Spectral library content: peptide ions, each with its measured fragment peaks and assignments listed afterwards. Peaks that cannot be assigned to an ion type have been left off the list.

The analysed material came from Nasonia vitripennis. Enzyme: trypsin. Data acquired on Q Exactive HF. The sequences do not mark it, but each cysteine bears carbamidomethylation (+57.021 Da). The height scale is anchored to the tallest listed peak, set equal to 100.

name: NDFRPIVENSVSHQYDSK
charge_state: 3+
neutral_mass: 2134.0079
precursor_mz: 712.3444
mz: [1358.668, 1271.637, 1172.568, 1164.525, 1154.552, 1085.529, 1050.485, 971.494, 963.452, 953.466, 951.442, 942.932, 864.383, 846.382, 842.451, 812.401, 801.885, 777.350, 748.361, 743.380, 739.857, 726.354, 706.337, 679.839, 640.289, 635.988, 623.268, 622.280, 586.788, 582.763, 577.780, 544.210, 543.272, 533.240, 525.749, 512.233, 486.247, 432.696, 244.091, 234.144, 230.076, 225.097, 216.134, 202.081, 147.113]
intensity: [11, 13, 17, 10, 9, 10, 13, 26, 14, 5, 45, 15, 56, 6, 22, 15, 6, 20, 7, 18, 5, 6, 10, 12, 16, 15, 9, 6, 8, 5, 8, 9, 7, 11, 5, 13, 6, 11, 5, 100, 8, 6, 14, 5, 22]
ann: ["b12", "b11", "b10", "y10", "b10-H2O", "b9", "y9", "b8", "y8", "y16++", "b16++", "b16-NH3++", "y7", "y7-H2O", "b7", "b14++", "y14++", "y6", "b13++", "b6", "b13-NH3++", "b6-NH3", "prec-H2O+++", "b12++", "y5", "y16+++", "y5-NH3", "y5-H2O", "b10++", "y10++", "b10-H2O++", "int HQYD", "b9++", "b4", "y9++", "y4", "b8++", "y7++", "int EN", "y2", "b2", "int SH", "y2-H2O", "a2", "y1"]
Probability correct: 99%

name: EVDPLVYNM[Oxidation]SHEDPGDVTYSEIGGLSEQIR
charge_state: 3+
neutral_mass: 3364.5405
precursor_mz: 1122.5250
mz: [1935.910, 1820.907, 1803.858, 1796.728, 1569.189, 1551.800, 1545.640, 1527.623, 1511.696, 1481.644, 1479.710, 1452.730, 1430.614, 1406.631, 1357.102, 1351.682, 1348.581, 1325.599, 1325.093, 1275.563, 1188.618, 1101.588, 972.545, 910.940, 859.460, 816.404, 802.441, 745.414, 653.349, 635.339, 632.337, 625.350, 554.282, 545.301, 536.272, 526.282, 425.237, 423.186, 416.259, 369.173, 344.142, 326.169, 326.134, 310.212, 288.200, 270.107, 265.117]
intensity: [2, 20, 2, 2, 4, 10, 11, 9, 8, 4, 2, 30, 2, 2, 15, 26, 4, 9, 4, 4, 48, 23, 40, 4, 100, 5, 30, 6, 20, 7, 22, 2, 11, 6, 12, 4, 6, 13, 5, 4, 4, 8, 7, 7, 2, 6, 2]
ann: ["y18", "y17", "y17-NH3", "b16-H2O", "y28++", "y14", "b13", "b13-H2O", "y27++", "b13-CH4SO", "y27-CH4SO++", "y13", "b12", "y25++", "y24++", "y12", "y24-NH3++", "y24-CH4SO++ isotope", "y24-CH4SO++", "y23++", "y11", "y10", "y9", "y17++", "y8", "b7", "y7", "y6", "b6", "b6-H2O", "y5", "a6", "b5", "y4", "b5-H2O", "a5", "int VDPL", "b4-H2O", "y3", "int PGDV", "b3", "int DPL", "b3-H2O", "int PLV", "y2", "int DPG", "int TY"]
Probability correct: 99%

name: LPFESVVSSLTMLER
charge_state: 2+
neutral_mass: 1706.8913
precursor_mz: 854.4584
mz: [1497.758, 1350.698, 1221.646, 1142.594, 1134.618, 1035.547, 936.480, 849.445, 797.910, 772.425, 762.417, 673.349, 655.341, 649.329, 574.284, 560.271, 556.276, 548.280, 487.255, 461.199, 459.257, 417.245, 374.170, 358.210, 304.161, 277.117, 249.122, 245.128, 217.133, 217.080, 211.144, 201.123, 187.107, 183.149, 175.119, 173.128, 120.081]
intensity: [39, 42, 66, 3, 28, 100, 94, 27, 15, 3, 10, 16, 5, 14, 13, 20, 5, 4, 23, 17, 4, 3, 46, 12, 3, 10, 10, 29, 33, 3, 37, 9, 3, 36, 24, 4, 46]
ann: ["y13", "y12", "y11", "b11-H2O", "y10", "y9", "y8", "y7", "y14++", "b7", "y6", "b6", "b6-H2O", "y5", "b5", "int PFESV", "b5-H2O", "y4", "b4", "int PFES", "a4", "y3", "int PFE", "b3", "y2", "int FE", "int FE-CO", "int PF", "int PF-CO", "int ES", "b2", "int SL", "int SV", "a2", "y1", "int SL-CO", "immonium F"]
Probability correct: 90%